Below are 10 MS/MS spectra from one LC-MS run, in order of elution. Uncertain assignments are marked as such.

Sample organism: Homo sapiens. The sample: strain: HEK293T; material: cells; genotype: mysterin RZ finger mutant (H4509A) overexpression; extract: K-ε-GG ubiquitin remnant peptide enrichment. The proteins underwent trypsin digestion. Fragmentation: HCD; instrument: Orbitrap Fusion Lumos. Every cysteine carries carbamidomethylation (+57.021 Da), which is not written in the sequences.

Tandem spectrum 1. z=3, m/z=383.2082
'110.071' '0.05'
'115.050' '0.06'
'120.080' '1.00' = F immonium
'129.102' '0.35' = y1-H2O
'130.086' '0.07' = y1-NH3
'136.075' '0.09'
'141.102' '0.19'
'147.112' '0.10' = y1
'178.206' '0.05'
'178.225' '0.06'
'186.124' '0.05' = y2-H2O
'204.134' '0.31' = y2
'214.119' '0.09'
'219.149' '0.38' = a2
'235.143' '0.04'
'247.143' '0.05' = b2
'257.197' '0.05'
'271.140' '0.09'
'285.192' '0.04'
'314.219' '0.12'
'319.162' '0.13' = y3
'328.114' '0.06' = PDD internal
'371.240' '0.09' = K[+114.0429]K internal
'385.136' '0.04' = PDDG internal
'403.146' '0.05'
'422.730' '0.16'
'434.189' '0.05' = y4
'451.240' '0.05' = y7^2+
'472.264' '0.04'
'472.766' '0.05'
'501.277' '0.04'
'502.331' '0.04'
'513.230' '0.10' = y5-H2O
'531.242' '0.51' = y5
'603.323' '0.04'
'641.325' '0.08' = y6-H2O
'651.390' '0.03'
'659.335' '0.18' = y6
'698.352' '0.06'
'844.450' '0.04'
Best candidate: FVK[+114.0429]KPDDGK (confidence 99%)
Modifications: a diglycine remnant of ubiquitin on K3
Elemental formula: C51H82N14O16
Intensity explained: 71%
Bonds covered: 7 of 8
Protein match: Lactoylglutathione lyase (GLO1, Q04760)
Species: Homo sapiens

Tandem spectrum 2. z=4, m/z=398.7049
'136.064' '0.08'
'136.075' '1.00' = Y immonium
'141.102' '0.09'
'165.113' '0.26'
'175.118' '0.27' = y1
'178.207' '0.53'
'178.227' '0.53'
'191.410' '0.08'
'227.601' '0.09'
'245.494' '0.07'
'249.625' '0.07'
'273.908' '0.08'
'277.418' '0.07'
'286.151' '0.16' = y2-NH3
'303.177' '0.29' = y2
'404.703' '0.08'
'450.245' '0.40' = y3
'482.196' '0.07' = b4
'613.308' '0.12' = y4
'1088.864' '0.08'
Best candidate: SQHEK[+114.0429]AALYFQR (confidence 90%)
Modifications: a diglycine remnant of ubiquitin on K5
Elemental formula: C70H106N22O21
Intensity explained: 52%
Bonds covered: 5 of 11
Protein match: Cell division cycle protein 23 homolog (CDC23, Q9UJX2)
Species: Homo sapiens

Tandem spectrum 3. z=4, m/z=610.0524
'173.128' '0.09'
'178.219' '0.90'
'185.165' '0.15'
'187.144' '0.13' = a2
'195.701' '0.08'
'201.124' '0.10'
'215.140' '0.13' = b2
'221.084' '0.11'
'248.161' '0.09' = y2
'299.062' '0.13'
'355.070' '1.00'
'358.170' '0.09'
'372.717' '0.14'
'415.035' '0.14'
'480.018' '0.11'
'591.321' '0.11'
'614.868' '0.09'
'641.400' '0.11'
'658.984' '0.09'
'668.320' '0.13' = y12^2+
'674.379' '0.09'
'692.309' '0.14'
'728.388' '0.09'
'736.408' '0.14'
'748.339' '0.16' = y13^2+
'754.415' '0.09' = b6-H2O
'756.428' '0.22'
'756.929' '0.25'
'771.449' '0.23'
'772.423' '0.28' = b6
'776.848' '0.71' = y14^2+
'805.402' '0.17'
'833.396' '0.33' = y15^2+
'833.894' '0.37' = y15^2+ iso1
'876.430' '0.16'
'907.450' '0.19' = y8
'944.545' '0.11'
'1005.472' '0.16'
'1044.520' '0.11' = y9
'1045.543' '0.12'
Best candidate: LTDK[+114.0429]TVIGCSGFHGDCLTLTK (confidence 90%)
Modifications: a diglycine remnant of ubiquitin on K4
Elemental formula: C103H169N29O35S2
Intensity explained: 34%
Bonds covered: 8 of 20
Protein match: Proteasome subunit beta type-1 (PSMB1, P20618)
Species: Homo sapiens

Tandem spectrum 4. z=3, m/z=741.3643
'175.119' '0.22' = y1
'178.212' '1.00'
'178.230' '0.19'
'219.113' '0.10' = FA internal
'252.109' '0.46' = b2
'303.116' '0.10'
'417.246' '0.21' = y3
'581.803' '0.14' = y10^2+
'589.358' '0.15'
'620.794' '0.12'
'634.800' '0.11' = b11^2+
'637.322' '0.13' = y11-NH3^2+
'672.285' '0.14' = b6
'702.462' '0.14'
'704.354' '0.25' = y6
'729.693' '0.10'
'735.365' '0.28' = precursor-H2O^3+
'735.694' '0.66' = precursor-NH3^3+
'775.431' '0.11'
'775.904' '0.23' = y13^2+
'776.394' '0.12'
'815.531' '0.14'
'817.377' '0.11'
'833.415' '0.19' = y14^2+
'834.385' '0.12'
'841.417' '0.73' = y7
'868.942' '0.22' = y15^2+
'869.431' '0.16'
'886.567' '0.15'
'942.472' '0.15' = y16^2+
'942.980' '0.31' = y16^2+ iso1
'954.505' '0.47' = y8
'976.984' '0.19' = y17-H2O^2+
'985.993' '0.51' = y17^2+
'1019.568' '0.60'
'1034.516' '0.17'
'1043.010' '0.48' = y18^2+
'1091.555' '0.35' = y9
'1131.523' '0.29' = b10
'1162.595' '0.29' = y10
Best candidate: HNSFADFLQAHLHTADLER (confidence 99%)
Modifications: none
Elemental formula: C98H144N30O30
Intensity explained: 67%
Bonds covered: 13 of 18
Protein match: E3 ubiquitin-protein ligase RNF213 (RNF213, Q63HN8)
Species: Homo sapiens

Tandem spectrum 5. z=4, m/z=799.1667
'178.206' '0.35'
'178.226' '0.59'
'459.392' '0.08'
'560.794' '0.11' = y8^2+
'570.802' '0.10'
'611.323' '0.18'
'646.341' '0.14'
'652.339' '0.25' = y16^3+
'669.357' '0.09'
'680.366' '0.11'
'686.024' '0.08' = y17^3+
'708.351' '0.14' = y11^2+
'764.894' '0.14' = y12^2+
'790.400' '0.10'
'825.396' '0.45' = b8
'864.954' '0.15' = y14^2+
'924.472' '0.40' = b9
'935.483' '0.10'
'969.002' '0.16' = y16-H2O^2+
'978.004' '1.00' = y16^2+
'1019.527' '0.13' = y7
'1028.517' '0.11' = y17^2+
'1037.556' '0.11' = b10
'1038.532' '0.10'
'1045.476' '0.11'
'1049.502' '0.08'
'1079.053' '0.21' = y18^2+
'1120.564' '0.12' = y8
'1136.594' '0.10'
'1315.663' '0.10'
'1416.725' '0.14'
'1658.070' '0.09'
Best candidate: VPAEGLEEVLTTPETVLTGHTEK[+114.0429]ICSLR (confidence 90%)
Modifications: a diglycine remnant of ubiquitin on K23
Elemental formula: C137H229N37O48S
Intensity explained: 58%
Bonds covered: 10 of 27
Protein match: Coronin-7 (CORO7, P57737)
Species: Homo sapiens

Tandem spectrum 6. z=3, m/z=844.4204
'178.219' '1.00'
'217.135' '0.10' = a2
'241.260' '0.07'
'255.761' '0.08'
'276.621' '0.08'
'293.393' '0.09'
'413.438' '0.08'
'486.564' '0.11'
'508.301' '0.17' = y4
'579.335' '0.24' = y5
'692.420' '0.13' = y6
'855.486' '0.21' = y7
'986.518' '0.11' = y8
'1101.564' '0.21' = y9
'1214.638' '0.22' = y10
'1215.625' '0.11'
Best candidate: MLDEMK[+114.0429]DNLLLDMYLAPHVR (confidence 90%)
Modifications: a diglycine remnant of ubiquitin on K6
Elemental formula: C110H179N29O33S3
Intensity explained: 46%
Bonds covered: 7 of 19
Protein match: COP9 signalosome complex subunit 1 (GPS1, Q13098)
Species: Homo sapiens

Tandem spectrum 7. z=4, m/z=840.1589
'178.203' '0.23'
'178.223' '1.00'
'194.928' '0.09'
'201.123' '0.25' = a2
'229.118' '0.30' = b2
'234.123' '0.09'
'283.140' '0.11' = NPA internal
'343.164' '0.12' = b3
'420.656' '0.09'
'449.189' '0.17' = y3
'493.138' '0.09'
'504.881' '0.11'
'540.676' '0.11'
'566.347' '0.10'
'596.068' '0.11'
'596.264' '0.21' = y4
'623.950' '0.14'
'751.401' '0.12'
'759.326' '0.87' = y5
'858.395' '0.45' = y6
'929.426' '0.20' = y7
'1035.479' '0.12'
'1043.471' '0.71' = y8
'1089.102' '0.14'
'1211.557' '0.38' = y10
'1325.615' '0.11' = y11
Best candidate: VENFEAAVHFYGK[+114.0429]AIELNPANAVYFCNR (confidence 90%)
Modifications: a diglycine remnant of ubiquitin on K13
Elemental formula: C152H221N41O44S
Intensity explained: 61%
Bonds covered: 10 of 27
Protein match: Small glutamine-rich tetratricopeptide repeat-containing protein alpha (SGTA, O43765)
Species: Homo sapiens

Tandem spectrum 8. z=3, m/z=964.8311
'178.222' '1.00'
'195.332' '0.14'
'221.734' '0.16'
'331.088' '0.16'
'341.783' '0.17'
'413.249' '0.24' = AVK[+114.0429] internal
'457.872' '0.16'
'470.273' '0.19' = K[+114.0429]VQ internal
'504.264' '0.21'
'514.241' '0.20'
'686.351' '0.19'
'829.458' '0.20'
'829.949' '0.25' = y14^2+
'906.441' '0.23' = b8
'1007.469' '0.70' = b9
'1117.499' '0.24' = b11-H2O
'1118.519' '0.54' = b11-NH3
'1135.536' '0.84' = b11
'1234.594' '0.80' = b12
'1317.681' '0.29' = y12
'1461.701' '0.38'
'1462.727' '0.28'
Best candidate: MHSQTHLATGAVK[+114.0429]VQSQAPLATCLTK (confidence 45%) / MHSQTHLATGAVKVQSQAPLATCLTK[+114.0429] (confidence 10%)
The fragments leave the site open.

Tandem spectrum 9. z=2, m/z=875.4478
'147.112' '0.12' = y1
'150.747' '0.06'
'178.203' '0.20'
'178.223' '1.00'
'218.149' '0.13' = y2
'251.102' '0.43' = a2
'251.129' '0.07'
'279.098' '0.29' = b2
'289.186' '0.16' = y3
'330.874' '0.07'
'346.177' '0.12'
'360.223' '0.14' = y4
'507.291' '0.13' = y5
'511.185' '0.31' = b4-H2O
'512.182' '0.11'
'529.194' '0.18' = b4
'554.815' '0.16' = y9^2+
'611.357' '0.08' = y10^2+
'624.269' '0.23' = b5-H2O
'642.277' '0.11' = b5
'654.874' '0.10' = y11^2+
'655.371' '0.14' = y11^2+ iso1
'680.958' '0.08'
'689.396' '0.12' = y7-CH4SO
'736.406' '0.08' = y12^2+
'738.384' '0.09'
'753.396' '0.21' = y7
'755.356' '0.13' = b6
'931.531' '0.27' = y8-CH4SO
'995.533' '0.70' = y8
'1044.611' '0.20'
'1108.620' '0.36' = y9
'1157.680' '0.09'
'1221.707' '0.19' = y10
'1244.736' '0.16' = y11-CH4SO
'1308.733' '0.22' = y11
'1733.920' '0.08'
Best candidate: DYYSLIK[+114.0429]M[+15.9949]VFAAAK (confidence 99%)
Modifications: a diglycine remnant of ubiquitin on K7 and oxidation on M8
Elemental formula: C81H124N18O23S
Intensity explained: 70%
Bonds covered: 11 of 13
Protein match: E3 ubiquitin-protein ligase RNF213 (RNF213, Q63HN8)
Species: Homo sapiens

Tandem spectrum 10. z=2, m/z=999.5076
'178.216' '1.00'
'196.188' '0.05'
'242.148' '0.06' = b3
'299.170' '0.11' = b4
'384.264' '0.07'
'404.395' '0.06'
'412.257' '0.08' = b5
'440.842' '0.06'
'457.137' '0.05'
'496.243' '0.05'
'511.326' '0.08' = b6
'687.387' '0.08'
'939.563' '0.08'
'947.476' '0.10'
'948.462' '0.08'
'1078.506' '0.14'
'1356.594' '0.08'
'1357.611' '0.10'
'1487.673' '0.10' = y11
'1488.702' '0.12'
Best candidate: GAIGLVPK[+114.0429]AYIMEMYDI (confidence 90%)
Modifications: a diglycine remnant of ubiquitin on K8
Elemental formula: C91H144N20O26S2
Intensity explained: 17%
Bonds covered: 4 of 16
Protein match: Src kinase-associated phosphoprotein 2 (SKAP2, O75563)
Species: Homo sapiens